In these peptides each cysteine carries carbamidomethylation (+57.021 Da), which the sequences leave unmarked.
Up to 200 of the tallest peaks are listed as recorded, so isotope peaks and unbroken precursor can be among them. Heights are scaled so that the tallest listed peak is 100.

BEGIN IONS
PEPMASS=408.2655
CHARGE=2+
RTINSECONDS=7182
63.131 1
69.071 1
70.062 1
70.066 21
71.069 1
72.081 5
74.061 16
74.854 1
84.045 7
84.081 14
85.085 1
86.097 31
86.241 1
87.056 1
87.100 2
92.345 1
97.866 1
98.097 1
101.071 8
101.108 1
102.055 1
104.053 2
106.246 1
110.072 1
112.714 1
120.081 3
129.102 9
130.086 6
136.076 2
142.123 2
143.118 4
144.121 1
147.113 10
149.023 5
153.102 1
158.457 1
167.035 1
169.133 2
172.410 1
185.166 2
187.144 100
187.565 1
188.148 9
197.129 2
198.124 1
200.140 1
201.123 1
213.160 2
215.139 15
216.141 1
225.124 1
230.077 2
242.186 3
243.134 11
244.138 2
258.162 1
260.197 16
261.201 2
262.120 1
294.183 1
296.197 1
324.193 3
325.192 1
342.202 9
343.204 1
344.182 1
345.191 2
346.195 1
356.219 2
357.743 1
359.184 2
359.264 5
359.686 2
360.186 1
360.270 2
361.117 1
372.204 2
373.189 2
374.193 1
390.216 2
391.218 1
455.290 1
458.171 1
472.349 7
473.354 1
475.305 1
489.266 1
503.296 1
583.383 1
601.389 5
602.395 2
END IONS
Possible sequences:
1. TLELVLK 98%
Modified residues: none
Mass error: +0.1 ppm
Intensity explained: 79%
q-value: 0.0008
Neutral mass: 814.516 Da
Peak assignments: 147.113 = y1 | 260.197 = y2 | 359.264 = y3 | 472.349 = y4 | 601.389 = y5 | 357.743 = y6++ | 215.139 = b2 | 344.182 = b3 | 129.102 = y1-H2O | 130.086 = y1-NH3 | 242.186 = y2-H2O | 583.383 = y5-H2O | 197.129 = b2-H2O | 74.061 = a1 | 187.144 = a2 | 185.166 = int. LV-CO | 213.160 = int. LV | 225.124 = int. LE-H2O | 243.134 = int. LE | 324.193 = int. ELV-H2O | 342.202 = int. ELV | 356.219 = int. LEL | 455.290 = int. LELV | 72.081 = V immonium | 84.045 = E-H2O immonium | 84.081 = K-NH3 immonium | 86.097 = L/I immonium | 101.108 = K immonium | 102.055 = E immonium | 85.085 = K-NH3 immonium isotope | 87.100 = L/I immonium isotope | 188.148 = a2 isotope | 216.141 = b2 isotope | 244.138 = int. LE isotope | 261.201 = y2 isotope | 343.204 = int. ELV isotope | 360.270 = y3 isotope | 473.354 = y4 isotope | 602.395 = y5 isotope

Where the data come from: Conditions of this sample: organism: Helicobacter pylori. The digesting enzyme was trypsin.